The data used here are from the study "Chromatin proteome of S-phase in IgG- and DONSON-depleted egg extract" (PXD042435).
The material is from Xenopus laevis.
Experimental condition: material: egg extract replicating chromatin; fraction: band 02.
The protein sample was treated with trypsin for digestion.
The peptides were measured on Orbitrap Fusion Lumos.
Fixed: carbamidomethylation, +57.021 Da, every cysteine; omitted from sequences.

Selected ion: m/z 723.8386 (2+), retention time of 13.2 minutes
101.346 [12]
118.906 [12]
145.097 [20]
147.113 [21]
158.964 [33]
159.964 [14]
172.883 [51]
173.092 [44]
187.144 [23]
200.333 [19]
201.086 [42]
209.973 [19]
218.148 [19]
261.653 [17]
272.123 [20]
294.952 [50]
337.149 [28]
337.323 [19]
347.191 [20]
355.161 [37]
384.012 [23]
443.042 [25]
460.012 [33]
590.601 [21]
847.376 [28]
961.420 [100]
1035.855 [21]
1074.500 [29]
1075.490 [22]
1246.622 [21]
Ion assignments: 147.11 y1 +K, 218.15 y2 +A, 347.19 y3 +E, 847.38 y7, 961.42 y8 +N, 1074.50 y9 +L, 201.09 b2 +EA, 272.12 b3 +A, 355.16 b4-H2O, 173.09 a2
Assignment: EAATLNENQEEAK, probability 99%
Molecular formula: C58H95N17O26 | Precursor mass error: -0.5 ppm | Matched intensity: 43% | Backbone bonds with an ion: 8 of 12 | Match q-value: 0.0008 | Stretches of unproven order: E1-A2, E7-E10